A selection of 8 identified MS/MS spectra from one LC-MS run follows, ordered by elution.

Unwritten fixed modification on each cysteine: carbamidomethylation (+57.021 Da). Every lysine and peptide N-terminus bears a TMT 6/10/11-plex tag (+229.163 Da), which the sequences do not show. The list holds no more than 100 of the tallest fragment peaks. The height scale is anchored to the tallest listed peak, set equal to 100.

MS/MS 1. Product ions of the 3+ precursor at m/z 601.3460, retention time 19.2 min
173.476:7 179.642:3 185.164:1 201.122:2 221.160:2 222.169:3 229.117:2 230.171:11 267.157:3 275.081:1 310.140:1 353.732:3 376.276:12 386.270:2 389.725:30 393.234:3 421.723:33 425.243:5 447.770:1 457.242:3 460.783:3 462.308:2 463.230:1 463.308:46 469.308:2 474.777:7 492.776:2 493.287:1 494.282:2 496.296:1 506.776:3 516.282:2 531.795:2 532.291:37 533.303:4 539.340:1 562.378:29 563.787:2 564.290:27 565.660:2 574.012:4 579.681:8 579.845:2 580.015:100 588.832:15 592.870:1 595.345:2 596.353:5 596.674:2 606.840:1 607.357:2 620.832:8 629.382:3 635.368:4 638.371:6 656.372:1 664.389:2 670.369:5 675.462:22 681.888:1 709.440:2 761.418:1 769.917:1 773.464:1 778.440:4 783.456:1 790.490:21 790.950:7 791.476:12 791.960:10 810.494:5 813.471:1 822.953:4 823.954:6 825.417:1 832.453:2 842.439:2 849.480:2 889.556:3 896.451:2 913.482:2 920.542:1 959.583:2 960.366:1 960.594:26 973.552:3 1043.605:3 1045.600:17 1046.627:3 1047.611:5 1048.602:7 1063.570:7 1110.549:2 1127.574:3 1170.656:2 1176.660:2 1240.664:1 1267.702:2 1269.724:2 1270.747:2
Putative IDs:
- RM[Oxidation]PPDAVDLVSK | 0.99
Formula: C73[13C]8H138N18[15N]2O23S
Explained intensity: 60%
Observed mass: 1801.016 Da
Order not shown by the fragments: P3-D5
Fragment ions:
y1	376.276
y2	463.308
y3	562.378
y4	675.462
y5	790.490
y6	889.556
y7	960.594
y10	1269.724
y10^2	635.368
b1	386.270
b2	533.303
b2^2	267.157
b5	842.439
b5^2	421.723
b6	913.482
b6^2	457.242
b7^2	506.776
b8	1127.574
b8^2	564.290
b9	1240.664
b9^2	620.832
b10^2	670.369
y5-NH3	773.464
b2-CH4SO	469.308
b2-NH3	516.282
b5-CH4SO	778.440
b5-NH3	825.417
b6-CH4SO	849.480
b6-NH3	896.451
b8-CH4SO	1063.570
b8-NH3	1110.549
b9-CH4SO	1176.660
precursor-CH4SO^3	580.015
precursor-H2O^3	595.345
int. DL-CO	201.122
int. DL	229.117
int. PPD	310.140
cleaved tag	230.171

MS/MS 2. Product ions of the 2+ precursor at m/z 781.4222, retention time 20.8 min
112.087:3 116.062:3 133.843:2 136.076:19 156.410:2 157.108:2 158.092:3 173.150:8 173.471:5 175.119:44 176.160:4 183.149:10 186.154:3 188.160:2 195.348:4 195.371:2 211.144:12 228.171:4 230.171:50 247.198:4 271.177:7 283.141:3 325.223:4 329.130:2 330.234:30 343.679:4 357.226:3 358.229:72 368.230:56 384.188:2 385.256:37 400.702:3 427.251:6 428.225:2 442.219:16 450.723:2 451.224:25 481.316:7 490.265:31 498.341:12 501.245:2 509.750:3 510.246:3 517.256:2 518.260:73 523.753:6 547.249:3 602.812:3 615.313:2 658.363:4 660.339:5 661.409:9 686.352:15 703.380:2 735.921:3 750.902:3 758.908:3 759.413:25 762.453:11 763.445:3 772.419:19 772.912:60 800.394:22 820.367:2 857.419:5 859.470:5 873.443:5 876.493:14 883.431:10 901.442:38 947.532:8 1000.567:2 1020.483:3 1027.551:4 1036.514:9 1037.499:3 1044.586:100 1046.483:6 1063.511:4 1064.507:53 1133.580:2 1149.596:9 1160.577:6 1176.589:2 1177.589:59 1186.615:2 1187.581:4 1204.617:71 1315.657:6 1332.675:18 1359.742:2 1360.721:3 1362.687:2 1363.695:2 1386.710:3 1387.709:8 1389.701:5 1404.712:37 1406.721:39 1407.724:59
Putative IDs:
- QCPANTYLPLR | 0.99
Formula: C66[13C]4H113N18[15N]O19S
Explained intensity: 72%
Observed mass: 1560.830 Da
Order not shown by the fragments: P9-L10
Fragment ions:
y1	175.119
y3	385.256
y4	498.341
y5	661.409
y6	762.453
y7	876.493
y8	947.532
y9	1044.586
y10	1204.617
y10^2	602.812
b1	358.229
b2	518.260
b3	615.313
b4	686.352
b5	800.394
b6	901.442
b7	1064.507
b8	1177.589
y1-H2O	157.108
y1-NH3	158.092
y2-NH3	271.177
y3-NH3	368.230
y4-NH3	481.316
y7-NH3	859.470
y9-NH3	1027.551
y10-H2O	1186.615
y10-NH3	1187.581
b6-H2O	883.431
a1	330.234
a2	490.265
a6	873.443
a7	1036.514
a8	1149.596
precursor-H2O^2	772.419
precursor-NH3^2	772.912
int. LP-CO	183.149
int. LP	211.144
int. PAN	283.141
int. CPA	329.130
int. PANT	384.188
int. PANTY	547.249
int. PANTYL	660.339
imm(R-NH3)	112.087
imm(Y)	136.076
cleaved tag	230.171

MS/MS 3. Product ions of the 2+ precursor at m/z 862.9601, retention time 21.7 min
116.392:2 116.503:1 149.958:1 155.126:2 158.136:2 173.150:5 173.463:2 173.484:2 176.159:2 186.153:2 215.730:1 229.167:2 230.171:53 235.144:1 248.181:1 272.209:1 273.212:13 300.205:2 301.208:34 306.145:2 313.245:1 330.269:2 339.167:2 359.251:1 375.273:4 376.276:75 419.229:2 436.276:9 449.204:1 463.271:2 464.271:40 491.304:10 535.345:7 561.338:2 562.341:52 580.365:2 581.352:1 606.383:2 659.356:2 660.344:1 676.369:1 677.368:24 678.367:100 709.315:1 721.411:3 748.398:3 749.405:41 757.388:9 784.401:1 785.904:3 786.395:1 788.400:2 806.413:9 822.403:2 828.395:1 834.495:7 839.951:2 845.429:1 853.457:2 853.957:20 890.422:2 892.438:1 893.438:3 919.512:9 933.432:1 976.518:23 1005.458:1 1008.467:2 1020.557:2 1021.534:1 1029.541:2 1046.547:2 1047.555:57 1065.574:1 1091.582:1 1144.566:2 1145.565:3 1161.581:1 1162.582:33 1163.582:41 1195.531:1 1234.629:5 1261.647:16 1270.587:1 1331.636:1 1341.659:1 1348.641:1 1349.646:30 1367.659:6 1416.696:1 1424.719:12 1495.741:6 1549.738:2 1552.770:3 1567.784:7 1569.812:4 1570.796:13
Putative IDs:
- AYVDALGEDADK | 0.99
Formula: C70[13C]8H123N15[15N]2O26
Explained intensity: 83%
Protein: Uncharacterized protein (CHLRE_13g562850v5, A8HR79)
Observed mass: 1723.906 Da
Order not shown by the fragments: L6-G7
Fragment ions:
y1	376.276
y2	491.304
y3	562.341
y4	677.368
y5	806.413
y7	976.518
y8	1047.555
y9	1162.582
y10	1261.647
y11	1424.719
b1	301.208
b2	464.271
b4	678.367
b5	749.405
b7	919.512
b9	1163.582
b10	1234.629
b11	1349.646
y1-NH3	359.251
y4-H2O	659.356
y5-H2O	788.400
y6-H2O	845.429
y8-H2O	1029.541
y9-H2O	1144.566
b9-H2O	1145.565
b11-H2O	1331.636
a1	273.212
a2	436.276
a3	535.345
a5	721.411
precursor-H2O^2	853.957
int. YVDA	449.204
cleaved tag	230.171

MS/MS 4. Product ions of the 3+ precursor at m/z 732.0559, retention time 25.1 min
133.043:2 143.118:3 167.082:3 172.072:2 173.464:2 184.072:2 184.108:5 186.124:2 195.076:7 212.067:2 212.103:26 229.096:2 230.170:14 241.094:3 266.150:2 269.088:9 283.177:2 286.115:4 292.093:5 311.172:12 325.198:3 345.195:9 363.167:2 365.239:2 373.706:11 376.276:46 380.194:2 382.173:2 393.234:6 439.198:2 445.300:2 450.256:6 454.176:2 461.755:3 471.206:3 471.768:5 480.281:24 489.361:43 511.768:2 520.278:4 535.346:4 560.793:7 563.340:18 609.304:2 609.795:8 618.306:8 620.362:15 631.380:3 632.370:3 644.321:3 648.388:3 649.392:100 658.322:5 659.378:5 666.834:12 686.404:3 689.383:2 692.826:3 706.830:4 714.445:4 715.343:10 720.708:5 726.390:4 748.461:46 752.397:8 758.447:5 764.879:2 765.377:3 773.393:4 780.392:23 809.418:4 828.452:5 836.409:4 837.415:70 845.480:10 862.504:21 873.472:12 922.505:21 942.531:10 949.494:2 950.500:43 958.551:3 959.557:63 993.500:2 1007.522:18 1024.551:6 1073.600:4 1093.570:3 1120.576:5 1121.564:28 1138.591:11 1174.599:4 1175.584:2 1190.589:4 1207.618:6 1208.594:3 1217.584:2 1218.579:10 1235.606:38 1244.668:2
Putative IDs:
- YGLGCGIGNNPNVCLK | 0.99
Formula: C89[13C]8H158N24[15N]2O27S2
Explained intensity: 76%
Observed mass: 2193.146 Da
Order not shown by the fragments: none
Fragment ions:
y1	376.276
y2	489.361
y3	649.392
y3^2	325.198
y4	748.461
y5	862.504
y6	959.557
y6^2	480.281
y7	1073.600
y9	1244.668
b1	393.234
b2	450.256
b3	563.340
b4	620.362
b5	780.392
b6	837.415
b7	950.500
b8	1007.522
b9	1121.564
b10	1235.606
y3-H2O	631.380
y3-NH3	632.370
y5-NH3	845.480
y6-NH3	942.531
y6-NH3^2	471.768
b10-NH3	1218.579
a1	365.239
a3	535.346
a5	752.397
a6	809.418
a7	922.505
a9	1093.570
a10	1207.618
int. GN	172.072
int. NP-CO	184.108
int. NP	212.103
int. NN	229.096
int. GNN	286.115
int. PNV	311.172
int. PNVC	471.206
imm(C(cam))	133.043
cleaved tag	230.170

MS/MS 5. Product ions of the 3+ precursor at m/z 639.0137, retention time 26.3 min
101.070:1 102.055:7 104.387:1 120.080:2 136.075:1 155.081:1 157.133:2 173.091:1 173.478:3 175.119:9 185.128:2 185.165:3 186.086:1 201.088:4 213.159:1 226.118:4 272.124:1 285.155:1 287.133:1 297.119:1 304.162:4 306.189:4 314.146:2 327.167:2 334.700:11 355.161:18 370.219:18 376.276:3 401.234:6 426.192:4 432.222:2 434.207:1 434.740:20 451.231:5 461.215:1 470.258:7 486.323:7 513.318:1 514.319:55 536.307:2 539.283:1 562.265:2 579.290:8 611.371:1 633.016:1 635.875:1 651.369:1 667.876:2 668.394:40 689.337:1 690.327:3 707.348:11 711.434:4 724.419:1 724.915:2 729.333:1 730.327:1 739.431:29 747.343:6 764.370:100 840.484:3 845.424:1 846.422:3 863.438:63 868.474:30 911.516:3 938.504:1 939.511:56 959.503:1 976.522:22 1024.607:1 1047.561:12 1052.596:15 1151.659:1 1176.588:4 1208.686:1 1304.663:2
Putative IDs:
- GNLPGAEALVGQQFER | 0.99
Formula: C81[13C]4H136N23[15N]O26
Explained intensity: 86%
Protein: Clathrin heavy chain (CHLRE_02g101400v5, A0A2K3E2B8)
Observed mass: 1914.019 Da
Order not shown by the fragments: G1-N2
Fragment ions:
y1	175.119
y2	304.162
y3	451.231
y3^2	226.118
y4	579.290
y5	707.348
y6	764.370
y7	863.438
y7^2	432.222
y8	976.522
y9	1047.561
y12	1304.663
b2	401.234
b3	514.319
b4	611.371
b5	668.394
b6	739.431
b7	868.474
b8	939.511
b9	1052.596
b10	1151.659
b11	1208.686
y2-NH3	287.133
y3-NH3	434.207
y4-NH3	562.265
y5-H2O	689.337
y5-NH3	690.327
y6-NH3	747.343
y7-H2O	845.424
y8-NH3	959.503
b5-NH3	651.369
a3	486.323
a6	711.434
a7	840.484
a8	911.516
a9	1024.607
precursor-H2O^3	633.016
int. PG	155.081
int. AL-CO	157.133
int. AE-CO	173.091
int. AL	185.128
int. LV-CO	185.165
int. GQ	186.086
int. AE	201.088
int. LV	213.159
int. AEA	272.124
int. VGQ	285.155
int. GQQ	314.146
int. PGAE	355.161
int. GQQF	461.215
int. PGAEAL	539.283
imm(Q)	101.070
imm(E)	102.055
imm(F)	120.080

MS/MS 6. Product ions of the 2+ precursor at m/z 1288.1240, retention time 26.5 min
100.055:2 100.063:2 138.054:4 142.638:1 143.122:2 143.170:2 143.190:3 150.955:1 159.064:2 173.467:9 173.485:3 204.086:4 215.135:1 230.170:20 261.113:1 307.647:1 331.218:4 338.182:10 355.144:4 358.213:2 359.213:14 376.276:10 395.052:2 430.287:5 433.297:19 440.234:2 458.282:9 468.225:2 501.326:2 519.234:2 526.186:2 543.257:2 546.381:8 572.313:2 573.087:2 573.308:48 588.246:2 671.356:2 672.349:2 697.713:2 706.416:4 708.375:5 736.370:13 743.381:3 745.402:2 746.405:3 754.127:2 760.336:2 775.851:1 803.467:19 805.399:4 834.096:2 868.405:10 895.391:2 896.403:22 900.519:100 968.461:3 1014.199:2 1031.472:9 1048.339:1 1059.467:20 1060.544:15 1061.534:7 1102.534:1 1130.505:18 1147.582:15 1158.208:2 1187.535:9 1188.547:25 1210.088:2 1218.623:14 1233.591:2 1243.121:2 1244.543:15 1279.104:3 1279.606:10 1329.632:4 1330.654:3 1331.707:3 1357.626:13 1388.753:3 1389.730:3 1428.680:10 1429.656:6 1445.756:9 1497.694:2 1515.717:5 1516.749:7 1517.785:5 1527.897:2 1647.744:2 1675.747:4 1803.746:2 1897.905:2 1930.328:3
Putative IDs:
- EVDYCYAGGLASCPPCLGK | 0.99
Formula: C106[13C]8H177N25[15N]2O34S3
Explained intensity: 74%
Protein: Uncharacterized protein (CHLRE_07g321400v5, A0A2K3DJ22)
Observed mass: 2574.233 Da
Order not shown by the fragments: none
Fragment ions:
y1	376.276
y2	433.297
y3	546.381
y4	706.416
y5	803.467
y6	900.519
y7	1060.544
y8	1147.582
y9	1218.623
y10	1331.707
y12	1445.756
b1	359.213
b2	458.282
b3	573.308
b4	736.370
b5	896.403
b6	1059.467
b7	1130.505
b8	1187.535
b9	1244.543
b10	1357.626
b11	1428.680
b12	1515.717
b13	1675.747
b12-H2O	1497.694
a1	331.218
a2	430.287
a4	708.375
a5	868.405
a6	1031.472
a10	1329.632
a13	1647.744
precursor-H2O^2	1279.104
precursor-NH3^2	1279.606
int. CPP	355.144
int. PPCL	468.225
cleaved tag	230.170

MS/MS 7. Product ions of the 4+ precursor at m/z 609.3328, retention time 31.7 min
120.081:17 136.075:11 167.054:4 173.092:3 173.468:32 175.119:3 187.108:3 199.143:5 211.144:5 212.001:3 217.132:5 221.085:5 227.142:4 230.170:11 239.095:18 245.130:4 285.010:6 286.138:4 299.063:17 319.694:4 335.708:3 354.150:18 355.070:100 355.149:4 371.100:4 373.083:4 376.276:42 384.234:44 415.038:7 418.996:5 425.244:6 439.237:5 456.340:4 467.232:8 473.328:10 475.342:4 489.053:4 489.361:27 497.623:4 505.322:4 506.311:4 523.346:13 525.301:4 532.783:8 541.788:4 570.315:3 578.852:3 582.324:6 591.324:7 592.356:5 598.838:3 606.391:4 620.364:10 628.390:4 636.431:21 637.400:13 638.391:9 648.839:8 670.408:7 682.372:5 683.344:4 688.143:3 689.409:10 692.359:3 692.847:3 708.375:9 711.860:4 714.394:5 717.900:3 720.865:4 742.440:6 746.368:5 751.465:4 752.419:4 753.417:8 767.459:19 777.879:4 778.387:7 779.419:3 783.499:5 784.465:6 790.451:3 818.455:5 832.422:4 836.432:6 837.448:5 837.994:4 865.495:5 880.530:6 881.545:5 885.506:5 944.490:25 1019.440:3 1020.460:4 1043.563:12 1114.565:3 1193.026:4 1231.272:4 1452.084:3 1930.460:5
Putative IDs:
- AHSLIEDSVDSGNPFFLK | 0.99
Formula: C105[13C]8H174N24[15N]2O33
Explained intensity: 24%
Protein: Sulfatase N-terminal domain-containing protein (CHLRE_04g226050v5, A0A2K3DUM3)
Observed mass: 2433.302 Da
Order not shown by the fragments: A1-S3, E6-S8
Fragment ions:
y1	376.276
y2	489.361
y3	636.431
y4	783.499
b3	525.301
b4	638.391
b4^2	319.694
b5	751.465
b8^2	541.788
b9^2	591.324
b10^2	648.839
b11^2	692.359
b12^2	720.865
b13^2	777.879
b8-H2O^2	532.783
b9-H2O^2	582.324
b11-H2O^2	683.344
b12-H2O^2	711.860
imm(F)	120.081
cleaved tag	230.170
b13^2 isotope	778.387

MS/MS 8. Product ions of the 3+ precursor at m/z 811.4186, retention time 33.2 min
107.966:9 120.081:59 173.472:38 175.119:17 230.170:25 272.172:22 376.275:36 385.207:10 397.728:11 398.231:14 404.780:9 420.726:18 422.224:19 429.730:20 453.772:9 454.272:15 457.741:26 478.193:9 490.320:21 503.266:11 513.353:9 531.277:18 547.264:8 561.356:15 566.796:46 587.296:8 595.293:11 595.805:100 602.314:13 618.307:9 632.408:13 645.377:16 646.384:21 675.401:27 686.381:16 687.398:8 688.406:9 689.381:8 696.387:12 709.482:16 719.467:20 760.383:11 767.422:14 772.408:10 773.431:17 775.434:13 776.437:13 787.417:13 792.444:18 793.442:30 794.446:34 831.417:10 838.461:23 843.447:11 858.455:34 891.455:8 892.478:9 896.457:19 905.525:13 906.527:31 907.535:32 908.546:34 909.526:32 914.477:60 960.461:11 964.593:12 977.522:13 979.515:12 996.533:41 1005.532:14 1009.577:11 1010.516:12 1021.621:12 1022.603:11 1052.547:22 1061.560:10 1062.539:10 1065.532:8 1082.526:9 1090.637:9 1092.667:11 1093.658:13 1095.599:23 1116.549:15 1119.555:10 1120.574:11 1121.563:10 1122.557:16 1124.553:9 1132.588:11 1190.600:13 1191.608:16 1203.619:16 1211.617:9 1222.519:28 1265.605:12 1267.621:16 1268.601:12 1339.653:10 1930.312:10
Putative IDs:
- LADNEAAFAALGVEAAAAQM[Oxidation]PR | 0.99
Formula: C102[13C]4H171N28[15N]O34S
Explained intensity: 21%
Protein: BRO1 domain-containing protein (CHLRE_01g004350v5, A0A2K3E4X9)
Observed mass: 2431.234 Da
Order not shown by the fragments: L1-E5, G12-V13, Q19-M20
Fragment ions:
y1	175.119
y2	272.172
y4	547.264
y5	618.307
y7	760.383
y8	831.417
y9	960.461
y11	1116.549
b5	772.408
b6	843.447
b7	914.477
b8	1061.560
b9	1132.588
b10	1203.619
y8-CH4SO	767.422
y11-CH4SO	1052.547
y12-H2O	1211.617
b7-H2O	896.457
imm(F)	120.081
cleaved tag	230.170

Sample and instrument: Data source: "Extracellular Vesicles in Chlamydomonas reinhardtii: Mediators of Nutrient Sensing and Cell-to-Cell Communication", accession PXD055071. Sampled organism(s): Chlamydomonas reinhardtii. Experimental condition: material: extracellular vesicles from culture medium. The peptides come from proteins digested with trypsin. MS/MS on Orbitrap Fusion, fragmentation by HCD.